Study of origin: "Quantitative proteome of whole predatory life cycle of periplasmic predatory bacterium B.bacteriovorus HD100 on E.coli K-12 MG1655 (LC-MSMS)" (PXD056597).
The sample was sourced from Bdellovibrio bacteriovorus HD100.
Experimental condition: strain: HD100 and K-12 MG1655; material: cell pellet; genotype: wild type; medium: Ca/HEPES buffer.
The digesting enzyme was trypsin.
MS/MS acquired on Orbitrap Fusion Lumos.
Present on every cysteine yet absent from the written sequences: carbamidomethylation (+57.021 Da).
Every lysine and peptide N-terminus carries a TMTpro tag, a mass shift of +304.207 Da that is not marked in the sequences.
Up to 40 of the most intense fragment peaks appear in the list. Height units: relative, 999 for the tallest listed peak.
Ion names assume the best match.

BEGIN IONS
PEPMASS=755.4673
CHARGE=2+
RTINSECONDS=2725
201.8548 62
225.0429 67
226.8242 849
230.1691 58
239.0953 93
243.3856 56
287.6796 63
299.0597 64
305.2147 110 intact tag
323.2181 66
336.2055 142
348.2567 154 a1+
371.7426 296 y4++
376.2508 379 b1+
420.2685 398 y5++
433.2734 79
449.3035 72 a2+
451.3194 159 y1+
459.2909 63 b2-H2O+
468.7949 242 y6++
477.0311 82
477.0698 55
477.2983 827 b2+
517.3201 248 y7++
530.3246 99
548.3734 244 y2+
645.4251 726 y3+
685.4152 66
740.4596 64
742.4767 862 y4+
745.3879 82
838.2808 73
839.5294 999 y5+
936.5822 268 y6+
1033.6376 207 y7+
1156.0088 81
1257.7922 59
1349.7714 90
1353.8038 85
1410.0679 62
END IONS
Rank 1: ATPPPPPPK
Confidence: 0.99
Alternative assignments: none in contention
PTMs: only the fixed ones
Chemical formula: C59[13C]14H118N12[15N]4O17
Monoisotopic mass: 1508.9212 Da
Share of listed intensity explained: 71%
Cleavages seen: 8 of 8
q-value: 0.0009
From protein: Uncharacterized protein (Bd1937, Q6MLR9)
Location: 345-353
Protein's organism: Bdellovibrio bacteriovorus
Neutral mass: 1508.920 Da